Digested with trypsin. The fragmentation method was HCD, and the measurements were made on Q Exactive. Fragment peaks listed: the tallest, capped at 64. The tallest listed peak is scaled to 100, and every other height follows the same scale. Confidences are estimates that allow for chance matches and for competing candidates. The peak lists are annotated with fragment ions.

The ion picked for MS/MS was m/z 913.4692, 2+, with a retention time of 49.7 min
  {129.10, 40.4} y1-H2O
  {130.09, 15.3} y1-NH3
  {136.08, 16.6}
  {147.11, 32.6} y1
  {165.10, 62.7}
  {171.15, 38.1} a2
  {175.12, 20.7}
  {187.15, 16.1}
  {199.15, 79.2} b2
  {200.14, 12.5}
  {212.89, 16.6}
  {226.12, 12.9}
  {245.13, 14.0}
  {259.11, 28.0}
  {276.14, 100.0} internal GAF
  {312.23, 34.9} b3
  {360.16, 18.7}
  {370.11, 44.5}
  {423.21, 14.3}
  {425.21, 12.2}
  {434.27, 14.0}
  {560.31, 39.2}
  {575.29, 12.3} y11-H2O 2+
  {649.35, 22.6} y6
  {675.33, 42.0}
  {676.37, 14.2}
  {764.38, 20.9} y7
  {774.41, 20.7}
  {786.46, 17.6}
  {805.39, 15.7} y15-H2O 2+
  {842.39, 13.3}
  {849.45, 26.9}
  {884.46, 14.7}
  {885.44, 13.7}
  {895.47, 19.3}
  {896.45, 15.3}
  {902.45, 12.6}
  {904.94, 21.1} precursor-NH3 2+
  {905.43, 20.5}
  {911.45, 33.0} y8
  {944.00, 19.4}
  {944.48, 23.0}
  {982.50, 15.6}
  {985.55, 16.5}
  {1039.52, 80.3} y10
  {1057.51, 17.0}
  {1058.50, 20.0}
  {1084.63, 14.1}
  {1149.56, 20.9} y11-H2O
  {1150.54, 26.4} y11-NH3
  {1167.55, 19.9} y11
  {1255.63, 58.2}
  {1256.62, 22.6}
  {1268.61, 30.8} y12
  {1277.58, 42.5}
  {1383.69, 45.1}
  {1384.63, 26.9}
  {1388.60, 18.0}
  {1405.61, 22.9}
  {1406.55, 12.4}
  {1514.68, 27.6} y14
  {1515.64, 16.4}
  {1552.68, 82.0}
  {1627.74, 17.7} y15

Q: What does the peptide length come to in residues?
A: Length: 17 residues.

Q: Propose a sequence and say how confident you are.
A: {"VVLMDTQGAFDSQSTVK": 0.99}

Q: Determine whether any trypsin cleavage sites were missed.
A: No.

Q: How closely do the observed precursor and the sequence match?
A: Taking 913.4537 as the calculated m/z, the error equals +17.0 ppm.

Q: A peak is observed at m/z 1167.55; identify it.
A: What appears at m/z 1167.55 is y11, namely the last 11 residues (QGAFDSQSTVK), charge 1+.